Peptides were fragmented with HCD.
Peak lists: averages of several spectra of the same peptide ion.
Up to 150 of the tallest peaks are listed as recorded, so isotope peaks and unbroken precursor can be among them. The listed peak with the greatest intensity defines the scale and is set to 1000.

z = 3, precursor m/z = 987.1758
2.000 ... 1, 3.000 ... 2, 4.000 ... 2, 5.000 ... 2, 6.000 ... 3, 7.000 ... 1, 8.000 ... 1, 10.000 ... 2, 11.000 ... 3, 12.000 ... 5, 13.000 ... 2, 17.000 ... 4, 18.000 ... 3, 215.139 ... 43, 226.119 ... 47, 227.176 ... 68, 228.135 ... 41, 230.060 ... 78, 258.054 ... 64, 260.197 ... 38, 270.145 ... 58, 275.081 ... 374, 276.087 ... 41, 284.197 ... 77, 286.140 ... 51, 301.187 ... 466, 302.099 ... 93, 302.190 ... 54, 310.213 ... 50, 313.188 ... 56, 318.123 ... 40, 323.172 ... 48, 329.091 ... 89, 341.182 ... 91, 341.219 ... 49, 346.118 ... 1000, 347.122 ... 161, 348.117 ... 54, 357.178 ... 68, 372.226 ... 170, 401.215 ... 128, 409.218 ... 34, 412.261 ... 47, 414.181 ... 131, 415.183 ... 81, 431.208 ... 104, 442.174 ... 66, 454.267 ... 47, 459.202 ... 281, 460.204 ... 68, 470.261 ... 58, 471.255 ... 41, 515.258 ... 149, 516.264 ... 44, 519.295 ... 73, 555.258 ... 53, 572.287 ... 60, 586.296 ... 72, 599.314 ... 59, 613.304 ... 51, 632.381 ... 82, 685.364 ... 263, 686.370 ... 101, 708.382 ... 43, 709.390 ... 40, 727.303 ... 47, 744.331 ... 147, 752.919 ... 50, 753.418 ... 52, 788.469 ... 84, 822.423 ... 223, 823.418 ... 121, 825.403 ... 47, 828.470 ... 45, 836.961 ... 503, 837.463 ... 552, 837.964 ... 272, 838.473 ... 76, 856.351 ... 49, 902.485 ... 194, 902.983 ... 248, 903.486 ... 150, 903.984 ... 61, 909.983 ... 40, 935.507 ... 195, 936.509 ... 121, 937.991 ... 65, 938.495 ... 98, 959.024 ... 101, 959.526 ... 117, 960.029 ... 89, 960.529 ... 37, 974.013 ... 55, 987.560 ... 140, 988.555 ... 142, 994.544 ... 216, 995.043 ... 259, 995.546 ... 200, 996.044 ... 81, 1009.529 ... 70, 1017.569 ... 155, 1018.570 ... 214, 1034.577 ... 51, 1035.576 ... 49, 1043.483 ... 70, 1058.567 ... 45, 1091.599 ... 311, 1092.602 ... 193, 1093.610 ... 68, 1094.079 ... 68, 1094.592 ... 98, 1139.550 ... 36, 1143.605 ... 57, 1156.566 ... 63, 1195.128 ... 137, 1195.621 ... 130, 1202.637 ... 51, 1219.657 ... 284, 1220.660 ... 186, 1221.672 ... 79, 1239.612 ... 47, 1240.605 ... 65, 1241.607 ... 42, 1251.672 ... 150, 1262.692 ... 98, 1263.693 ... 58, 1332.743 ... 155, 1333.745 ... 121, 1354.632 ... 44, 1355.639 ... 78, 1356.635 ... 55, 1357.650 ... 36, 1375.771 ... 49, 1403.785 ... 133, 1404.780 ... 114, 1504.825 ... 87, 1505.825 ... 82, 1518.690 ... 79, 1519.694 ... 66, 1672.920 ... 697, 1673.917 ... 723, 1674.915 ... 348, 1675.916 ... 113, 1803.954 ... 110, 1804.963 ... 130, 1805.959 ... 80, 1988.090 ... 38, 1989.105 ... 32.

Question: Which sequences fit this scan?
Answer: C[+57.0215]NALLDDAVALMPATAIQGVLHGINPER
P(correct): 99%
Alternatives: none in contention

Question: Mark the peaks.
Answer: 401.22 [y3]; 515.26 [y4]; 685.36 [y6]; 822.42 [y7]; 935.51 [y8]; 1034.58 [y9]; 1091.60 [y10]; 1219.66 [y11]; 1332.74 [y12]; 1403.79 [y13]; 1504.83 [y14]; 752.92 [y14++]; 1672.92 [y16]; 836.96 [y16++]; 1803.95 [y17]; 902.49 [y17++]; 959.02 [y18++]; 1988.09 [y19]; 994.54 [y19++]; 275.08 [b2]; 346.12 [b3]; 459.20 [b4]; 572.29 [b5]; 1043.48 [b10]; 1156.57 [b11]; 1202.64 [y11-NH3]; 258.05 [b2-NH3]; 329.09 [b3-NH3]; 442.17 [b4-NH3]; 555.26 [b5-NH3]; 856.35 [b8-NH3]; 1139.55 [b11-NH3]; 318.12 [a3]; 431.21 [a4]; 227.18 [internal-LL]; 228.14 [internal-IN]; 270.15 [internal-PAT]; 284.20 [internal-VAL]; 286.14 [internal-DAV]; 302.10 [internal-DDA]; 313.19 [internal-AIQ]; 341.18 [internal-PATA]; 357.18 [internal-DAVA]; 412.26 [internal-NALL]; 415.18 [internal-LDDA]; 454.27 [internal-PATAI]; 276.09 [b2 isotope]; 347.12 [b3 isotope]; 460.20 [b4 isotope]; 516.26 [y4 isotope]; 686.37 [y6 isotope]; 753.42 [y14++ isotope]; 823.42 [y7 isotope]; 837.46 [y16++ isotope]; 837.96 [y16++ 2nd isotope]; 838.47 [y16++ 3rd isotope]; 902.98 [y17++ isotope]; 903.49 [y17++ 2nd isotope]; 903.98 [y17++ 3rd isotope]; 936.51 [y8 isotope]; 959.53 [y18++ isotope]; 960.03 [y18++ 2nd isotope]; 960.53 [y18++ 3rd isotope]; 995.04 [y19++ isotope]; 995.55 [y19++ 2nd isotope]; 996.04 [y19++ 3rd isotope]; 1035.58 [y9 isotope]; 1092.60 [y10 isotope]; 1093.61 [y10 2nd isotope]; 1220.66 [y11 isotope]; 1221.67 [y11 2nd isotope]; 1333.75 [y12 isotope]; 1404.78 [y13 isotope]; 1505.83 [y14 isotope]; 1673.92 [y16 isotope]; 1674.92 [y16 2nd isotope]; 1675.92 [y16 3rd isotope]; 1804.96 [y17 isotope]; 1805.96 [y17 2nd isotope]; 1989.11 [y19 isotope]